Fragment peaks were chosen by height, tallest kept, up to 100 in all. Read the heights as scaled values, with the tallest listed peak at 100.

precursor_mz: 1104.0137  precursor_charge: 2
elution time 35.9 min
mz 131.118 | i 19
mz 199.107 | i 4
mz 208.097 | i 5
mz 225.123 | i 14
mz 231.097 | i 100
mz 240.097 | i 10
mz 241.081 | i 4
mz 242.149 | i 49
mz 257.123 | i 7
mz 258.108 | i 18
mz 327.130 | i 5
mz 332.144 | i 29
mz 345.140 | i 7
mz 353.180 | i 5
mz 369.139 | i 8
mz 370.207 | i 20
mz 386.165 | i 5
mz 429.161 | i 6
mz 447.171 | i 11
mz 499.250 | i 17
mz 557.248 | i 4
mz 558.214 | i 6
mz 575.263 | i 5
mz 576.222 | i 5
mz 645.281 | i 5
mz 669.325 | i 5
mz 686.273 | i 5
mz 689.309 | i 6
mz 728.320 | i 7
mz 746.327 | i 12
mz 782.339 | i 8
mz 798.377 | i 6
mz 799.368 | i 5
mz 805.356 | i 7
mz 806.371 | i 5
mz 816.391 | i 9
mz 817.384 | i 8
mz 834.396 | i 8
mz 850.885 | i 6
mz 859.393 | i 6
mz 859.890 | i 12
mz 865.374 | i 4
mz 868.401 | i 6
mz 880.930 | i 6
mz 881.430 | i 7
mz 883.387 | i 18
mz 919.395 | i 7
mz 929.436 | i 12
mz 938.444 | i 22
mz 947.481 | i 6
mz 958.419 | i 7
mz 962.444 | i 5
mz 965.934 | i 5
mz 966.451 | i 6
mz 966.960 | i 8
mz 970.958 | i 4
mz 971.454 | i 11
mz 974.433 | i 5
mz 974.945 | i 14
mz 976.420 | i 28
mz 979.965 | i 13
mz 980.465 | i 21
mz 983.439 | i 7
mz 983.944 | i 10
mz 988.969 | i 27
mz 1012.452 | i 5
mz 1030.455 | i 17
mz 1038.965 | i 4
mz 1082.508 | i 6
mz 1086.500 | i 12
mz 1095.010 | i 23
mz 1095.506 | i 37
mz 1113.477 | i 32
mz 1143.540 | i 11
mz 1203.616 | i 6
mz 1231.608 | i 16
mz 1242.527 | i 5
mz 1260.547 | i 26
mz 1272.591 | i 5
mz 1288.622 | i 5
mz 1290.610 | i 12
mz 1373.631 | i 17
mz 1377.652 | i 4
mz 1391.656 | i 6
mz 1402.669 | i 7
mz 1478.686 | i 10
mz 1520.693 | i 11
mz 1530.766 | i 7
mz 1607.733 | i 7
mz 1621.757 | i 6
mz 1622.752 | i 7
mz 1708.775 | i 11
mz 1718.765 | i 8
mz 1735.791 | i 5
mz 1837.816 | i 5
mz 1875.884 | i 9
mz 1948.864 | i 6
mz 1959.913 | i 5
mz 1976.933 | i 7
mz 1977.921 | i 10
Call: LQQESTFLFHGNKTEDTPD
Confidence: 0.99
PTMs: none
Chemical formula: C96H143N25O35
Precursor error: -2.3 ppm
Bonds covered: 15 of 18
Protein: Nuclear pore complex protein Nup50 (NUP50, Q9UKX7)
Protein positions: 230-248
Observed mass: 2206.013 Da
Stretches of unproven order: L1-Q2, T14-E15, P18-D19
Explained peaks: 231.097 [y_2] | 332.144 [y_3] | 447.171 [y_4] | 805.356 [y_7] | 919.395 [y_8] | 976.420 [y_9] | 1113.477 [y_10] | 557.248 [y_10 2+] | 1260.547 [y_11] | 1373.631 [y_12] | 1520.693 [y_13] | 1621.757 [y_14] | 1708.775 [y_15] | 1837.816 [y_16] | 983.439 [y_17 2+] | 242.149 [b_2] | 370.207 [b_3] | 499.250 [b_4] | 834.396 [b_7] | 947.481 [b_8] | 1231.608 [b_10] | 1288.622 [b_11] | 1402.669 [b_12] | 1530.766 [b_13] | 880.930 [b_15 2+] | 1875.884 [b_16] | 938.444 [b_16 2+] | 1976.933 [b_17] | 988.969 [b_17 2+] | 429.161 [y_4-H2O] | 1242.527 [y_11-H2O] | 1948.864 [y_17-NH3] | 974.433 [y_17-H2O 2+] | 1038.965 [y_18-NH3 2+] | 225.123 [b_2-NH3] | 353.180 [b_3-NH3] | 669.325 [b_6-H2O] | 816.391 [b_7-H2O] | 929.436 [b_16-H2O 2+] | 1959.913 [b_17-NH3] | 979.965 [b_17-H2O 2+] | 1203.616 [a_10] | 1095.010 [parent-H2O 2+] | 1095.506 [parent-NH3 2+] | 199.107 [internal TP] | 240.097 [internal QE-H2O] | 257.123 [internal QQ] | 258.108 [internal QE] | 327.130 [internal QES-H2O] | 345.140 [internal QES] | 386.165 [internal QQE] | 881.430 [b_15 2+ 13C] | 980.465 [b_17-H2O 2+ 13C] | 983.944 [y_17 2+ 13C] | 1622.752 [y_14 13C] | 1977.921 [b_17 13C]

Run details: The sample is from Homo sapiens. These are HCD spectra.